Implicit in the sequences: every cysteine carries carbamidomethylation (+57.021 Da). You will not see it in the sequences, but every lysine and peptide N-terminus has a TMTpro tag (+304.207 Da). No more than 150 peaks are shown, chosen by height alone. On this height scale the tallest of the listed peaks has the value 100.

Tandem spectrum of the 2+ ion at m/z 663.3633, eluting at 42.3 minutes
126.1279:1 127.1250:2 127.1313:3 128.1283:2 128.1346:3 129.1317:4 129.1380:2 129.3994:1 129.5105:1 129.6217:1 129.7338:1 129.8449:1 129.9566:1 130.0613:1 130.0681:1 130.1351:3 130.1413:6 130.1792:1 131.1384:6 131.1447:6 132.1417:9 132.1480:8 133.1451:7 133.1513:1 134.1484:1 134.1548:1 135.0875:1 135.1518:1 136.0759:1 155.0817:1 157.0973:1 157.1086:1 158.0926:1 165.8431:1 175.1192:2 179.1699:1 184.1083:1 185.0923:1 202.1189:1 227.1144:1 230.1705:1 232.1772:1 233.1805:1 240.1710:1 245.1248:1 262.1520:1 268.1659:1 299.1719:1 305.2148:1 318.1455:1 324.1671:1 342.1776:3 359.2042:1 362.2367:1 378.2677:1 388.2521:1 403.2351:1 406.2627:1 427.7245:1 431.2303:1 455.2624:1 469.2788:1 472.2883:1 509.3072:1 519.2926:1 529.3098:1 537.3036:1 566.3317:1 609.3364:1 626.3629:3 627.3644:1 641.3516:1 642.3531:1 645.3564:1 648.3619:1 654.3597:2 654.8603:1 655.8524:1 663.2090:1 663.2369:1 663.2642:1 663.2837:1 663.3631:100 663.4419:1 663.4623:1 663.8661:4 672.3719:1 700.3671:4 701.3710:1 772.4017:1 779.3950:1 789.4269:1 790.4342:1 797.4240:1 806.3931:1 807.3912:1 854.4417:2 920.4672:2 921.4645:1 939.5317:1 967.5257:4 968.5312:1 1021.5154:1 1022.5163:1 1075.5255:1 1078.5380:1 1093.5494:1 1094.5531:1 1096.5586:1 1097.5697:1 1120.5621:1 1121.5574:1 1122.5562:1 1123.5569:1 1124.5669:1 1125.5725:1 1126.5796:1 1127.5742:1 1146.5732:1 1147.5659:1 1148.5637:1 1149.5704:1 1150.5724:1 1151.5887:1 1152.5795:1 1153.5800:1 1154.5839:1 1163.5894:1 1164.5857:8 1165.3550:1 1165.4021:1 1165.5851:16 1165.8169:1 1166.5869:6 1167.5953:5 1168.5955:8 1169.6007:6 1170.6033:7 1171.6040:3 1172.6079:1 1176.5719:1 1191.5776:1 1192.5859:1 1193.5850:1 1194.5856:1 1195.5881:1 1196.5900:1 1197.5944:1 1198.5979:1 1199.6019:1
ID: TMYPGLPSR (0.99)
Chemical formula: C53[13C]7H97N13[15N]2O16S
Error: -1.0 ppm
Cleavages seen: 8 of 8
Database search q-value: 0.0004
Source protein: Actin-related protein 2 (Actr2, P61161)
Organism: Mus musculus
Measured neutral mass: 1324.712 Da
Specificity: one end was not made by the enzyme
Residues whose order the peaks leave open: none
Fragment assignments: 126.1279 is reporter ion; 127.1250 is reporter ion; 127.1313 is reporter ion; 128.1283 is reporter ion; 128.1346 is reporter ion; 129.1317 is reporter ion; 129.1380 is reporter ion; 130.1351 is reporter ion; 130.1413 is reporter ion; 131.1384 is reporter ion; 131.1447 is reporter ion; 132.1417 is reporter ion; 132.1480 is reporter ion; 133.1451 is reporter ion; 133.1513 is reporter ion; 134.1484 is reporter ion; 134.1548 is reporter ion; 135.1518 is reporter ion; 136.0759 is immonium Y; 157.1086 is y1-18; 158.0926 is y1-17; 175.1192 is y1; 245.1248 is y2-17; 262.1520 is y2; 268.1659 is int PGL; 305.2148 is tag ion; 318.1455 is int YPG; 342.1776 is y3-17; 359.2042 is y3; 378.2677 is a1; 406.2627 is b1; 431.2303 is int YPGL; 455.2624 is y4-17; 472.2883 is y4; 509.3072 is a2; 519.2926 is b2-18; 529.3098 is y5; 537.3036 is b2; 609.3364 is y6-17; 626.3629 is y6; 627.3644 is y6 isotope; 654.3597 is precursor-18^2; 654.8603 is precursor-18^2 isotope; 663.3631 is precursor^2; 663.8661 is precursor^2 isotope; 672.3719 is a3; 700.3671 is b3; 701.3710 is b3 isotope; 772.4017 is y7-17; 789.4269 is y7; 790.4342 is y7 isotope; 797.4240 is b4; 854.4417 is b5; 920.4672 is y8; 921.4645 is y8 isotope; 939.5317 is a6; 967.5257 is b6; 968.5312 is b6 isotope

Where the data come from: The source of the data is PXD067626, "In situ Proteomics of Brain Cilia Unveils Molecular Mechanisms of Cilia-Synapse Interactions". The sample was sourced from Mus musculus. The sample: extract: streptavidin-enriched biotinylated proteins; fraction: fraction 8. Digested with trypsin. Precursors were fragmented using HCD.